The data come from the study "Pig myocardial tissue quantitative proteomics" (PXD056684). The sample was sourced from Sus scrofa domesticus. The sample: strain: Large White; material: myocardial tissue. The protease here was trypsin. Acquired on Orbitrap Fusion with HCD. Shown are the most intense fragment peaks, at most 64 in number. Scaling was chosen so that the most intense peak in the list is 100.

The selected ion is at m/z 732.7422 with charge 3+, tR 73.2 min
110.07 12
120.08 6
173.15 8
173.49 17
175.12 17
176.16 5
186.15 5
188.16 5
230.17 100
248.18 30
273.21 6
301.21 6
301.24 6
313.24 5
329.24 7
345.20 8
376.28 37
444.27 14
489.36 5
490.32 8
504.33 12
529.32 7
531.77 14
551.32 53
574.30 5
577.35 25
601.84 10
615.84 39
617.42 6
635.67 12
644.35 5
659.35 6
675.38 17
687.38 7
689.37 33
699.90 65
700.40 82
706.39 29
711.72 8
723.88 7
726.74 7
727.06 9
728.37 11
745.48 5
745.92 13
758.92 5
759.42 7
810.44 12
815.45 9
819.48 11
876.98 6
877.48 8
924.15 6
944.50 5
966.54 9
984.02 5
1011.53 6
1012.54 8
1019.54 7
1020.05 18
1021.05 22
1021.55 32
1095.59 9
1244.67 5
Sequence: [TMT6plex]-VDK[TMT6plex]ANDEFIESNK[TMT6plex] (prob. 99%)
Modified residues: a TMT 6/10/11-plex tag on the N-terminus, a TMT 6/10/11-plex tag on K3 and a TMT 6/10/11-plex tag on K13 | Formula: C88[13C]12H161N20[15N]3O31 | Error: +0.2 ppm | Share of listed intensity explained: 45% | Bonds covered: 9 of 12 | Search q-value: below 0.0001 | Observed mass: 2195.205 Da | Order taken from the database: K3-D6
Ions assigned: 230.17 = whole tag | 551.32 = b6^2 | 615.84 = b7^2 | 376.28 = y1 | 689.37 = b8^2 | 706.39 = y4 | 577.35 = y3 | 444.27 = b2 | 745.92 = b9^2 | 810.44 = b10^2 | 819.48 = y5 | 966.54 = y6 | 727.06 = prec-NH3^3 | 1095.59 = y7 | 877.48 = y11^2 13C | 490.32 = y2 | 329.24 = b1 | 726.74 = prec-H2O^3 | 301.24 = a1 | 120.08 = F immonium | 876.98 = y11^2
Another precursor seems to contribute: [TMT6plex]-AVEDRFDQQK[TMT6plex]NDYDQLQK[TMT6plex], 4+, precursor 732.64. Ions: 504.33 = y2 | 529.32 = b3 | 617.42 = y3 | 644.35 = b4 | 745.48 = y4